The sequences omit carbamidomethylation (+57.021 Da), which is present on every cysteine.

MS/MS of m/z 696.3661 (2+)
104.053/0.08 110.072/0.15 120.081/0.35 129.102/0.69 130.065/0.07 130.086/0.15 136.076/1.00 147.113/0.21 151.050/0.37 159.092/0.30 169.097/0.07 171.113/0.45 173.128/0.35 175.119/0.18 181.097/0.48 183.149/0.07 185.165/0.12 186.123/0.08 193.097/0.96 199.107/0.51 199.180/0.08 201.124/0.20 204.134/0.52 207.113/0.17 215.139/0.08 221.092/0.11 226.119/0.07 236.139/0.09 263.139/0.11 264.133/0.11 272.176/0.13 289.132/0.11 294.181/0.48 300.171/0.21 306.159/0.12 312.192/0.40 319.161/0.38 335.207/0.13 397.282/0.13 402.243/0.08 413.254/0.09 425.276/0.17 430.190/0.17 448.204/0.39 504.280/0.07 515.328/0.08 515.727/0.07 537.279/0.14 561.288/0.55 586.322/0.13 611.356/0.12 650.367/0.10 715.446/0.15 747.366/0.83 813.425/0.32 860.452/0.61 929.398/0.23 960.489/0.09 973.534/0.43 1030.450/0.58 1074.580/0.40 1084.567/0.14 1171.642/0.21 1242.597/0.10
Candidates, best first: {"GYPTLLWIEDGK": "99%"}
Mods: none
Monoisotopic mass: 1390.7133 Da
Precursor error: +3.1 ppm
Intensity explained: 70%
Cleavages seen: 10 of 11
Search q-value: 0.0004
Observed mass: 1390.718 Da
Peak assignments: 147.113 = y1 | 204.134 = y2 | 319.161 = y3 | 448.204 = y4 | 561.288 = y5 | 747.366 = y6 | 860.452 = y7 | 973.534 = y8 | 1074.580 = y9 | 1171.642 = y10 | 586.322 = y10++ | 221.092 = b2 | 129.102 = y1-H2O | 130.086 = y1-NH3 | 186.123 = y2-H2O | 430.190 = y4-H2O | 813.425 = b7-H2O | 193.097 = a2 | 171.113 = int PT-CO | 181.097 = int PT-H2O | 199.107 = int PT | 215.139 = int TL | 272.176 = int LW-CO | 294.181 = int PTL-H2O | 300.171 = int LW | 312.192 = int PTL | 413.254 = int LLW | 425.276 = int PTLL | 611.356 = int PTLLW | 136.076 = Y immonium | 159.092 = W immonium

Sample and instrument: Species in the dataset: Aedes aegypti and Dengue virus. Digest: trypsin.